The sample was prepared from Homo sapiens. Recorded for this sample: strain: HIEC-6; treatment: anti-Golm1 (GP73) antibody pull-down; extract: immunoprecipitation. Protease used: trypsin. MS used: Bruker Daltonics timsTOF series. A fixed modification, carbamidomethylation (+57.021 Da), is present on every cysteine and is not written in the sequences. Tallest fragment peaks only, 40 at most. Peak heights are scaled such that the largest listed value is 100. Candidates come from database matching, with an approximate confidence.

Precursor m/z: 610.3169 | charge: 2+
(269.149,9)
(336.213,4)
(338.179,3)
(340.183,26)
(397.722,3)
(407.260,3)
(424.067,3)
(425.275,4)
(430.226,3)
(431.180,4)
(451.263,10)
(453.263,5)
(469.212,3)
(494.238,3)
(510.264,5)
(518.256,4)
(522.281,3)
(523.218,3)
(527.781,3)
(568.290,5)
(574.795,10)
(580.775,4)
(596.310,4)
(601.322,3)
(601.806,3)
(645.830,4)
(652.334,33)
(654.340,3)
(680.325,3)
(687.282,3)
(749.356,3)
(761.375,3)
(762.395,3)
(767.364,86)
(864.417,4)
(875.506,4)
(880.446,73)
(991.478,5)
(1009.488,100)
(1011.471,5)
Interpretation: [Delta:H(2)C(2)]-ALELDSNLYR - 0.75
Neutral mass: 1218.619 Da
Explained peaks:
- 338.179: y2 +YR
- 451.263: y3 +L
- 652.334: y5 +SN
- 767.364: y6 +D
- 880.446: y7 +L
- 1009.488: y8 +E
- 340.183: b3 +[Delta:H(2)C(2)]-ALE
- 453.263: b4 +L
- 568.290: b5 +D
- 749.356: y6-H2O
- 991.478: y8-H2O
- 425.275: a4
- 601.806: prec-NH3^2+